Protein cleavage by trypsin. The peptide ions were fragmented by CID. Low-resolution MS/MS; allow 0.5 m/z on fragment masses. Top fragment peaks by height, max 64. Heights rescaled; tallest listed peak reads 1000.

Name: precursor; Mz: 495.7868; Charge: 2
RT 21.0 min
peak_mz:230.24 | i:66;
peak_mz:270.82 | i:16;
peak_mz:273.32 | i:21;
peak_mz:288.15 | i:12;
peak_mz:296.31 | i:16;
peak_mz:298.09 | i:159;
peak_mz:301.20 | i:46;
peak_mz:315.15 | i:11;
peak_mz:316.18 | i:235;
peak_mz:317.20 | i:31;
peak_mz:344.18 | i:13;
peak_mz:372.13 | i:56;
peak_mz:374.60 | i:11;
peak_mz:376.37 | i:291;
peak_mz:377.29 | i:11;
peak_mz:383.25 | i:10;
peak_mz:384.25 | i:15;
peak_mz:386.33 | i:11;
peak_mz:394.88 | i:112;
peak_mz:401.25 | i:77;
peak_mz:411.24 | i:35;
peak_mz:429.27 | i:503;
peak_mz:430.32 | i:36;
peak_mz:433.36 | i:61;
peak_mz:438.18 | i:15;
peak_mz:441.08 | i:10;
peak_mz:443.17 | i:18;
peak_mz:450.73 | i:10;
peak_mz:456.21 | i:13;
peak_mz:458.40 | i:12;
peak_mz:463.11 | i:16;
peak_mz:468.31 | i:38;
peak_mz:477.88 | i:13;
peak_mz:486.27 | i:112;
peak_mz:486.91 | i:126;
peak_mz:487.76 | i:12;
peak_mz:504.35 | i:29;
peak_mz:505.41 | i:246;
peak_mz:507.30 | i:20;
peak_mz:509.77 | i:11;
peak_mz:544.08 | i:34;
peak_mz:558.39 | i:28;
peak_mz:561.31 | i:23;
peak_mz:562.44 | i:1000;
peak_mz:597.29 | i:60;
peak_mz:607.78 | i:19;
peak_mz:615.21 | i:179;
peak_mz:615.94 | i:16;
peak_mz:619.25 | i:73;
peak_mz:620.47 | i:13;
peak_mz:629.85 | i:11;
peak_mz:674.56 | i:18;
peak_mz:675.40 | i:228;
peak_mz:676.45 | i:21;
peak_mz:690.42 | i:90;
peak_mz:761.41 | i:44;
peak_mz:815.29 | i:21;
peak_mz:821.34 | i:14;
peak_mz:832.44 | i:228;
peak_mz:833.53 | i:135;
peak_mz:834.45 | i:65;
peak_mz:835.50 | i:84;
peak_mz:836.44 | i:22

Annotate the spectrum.
298.09 b3-H2O, 316.18 b3, 376.37 y1, 377.29 y1 isotope, 394.88 y5++, 401.25 a4, 411.24 b4-H2O, 429.27 b4, 430.32 b4 isotope, 468.31 b5-H2O, 486.27 b5, 486.91 precursor-H2O++, 505.41 y2, 562.44 y3, 597.29 b6-H2O, 615.21 b6, 675.40 y4, 676.45 y4 isotope

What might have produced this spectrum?
DSLLGEK(tmt)
P(correct): 99%

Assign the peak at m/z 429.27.
m/z 429.27: b4, the first 4 residues (DSLL), charge 1+.

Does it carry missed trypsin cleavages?
None.

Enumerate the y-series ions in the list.
y1, y2, y3, y4 and y5.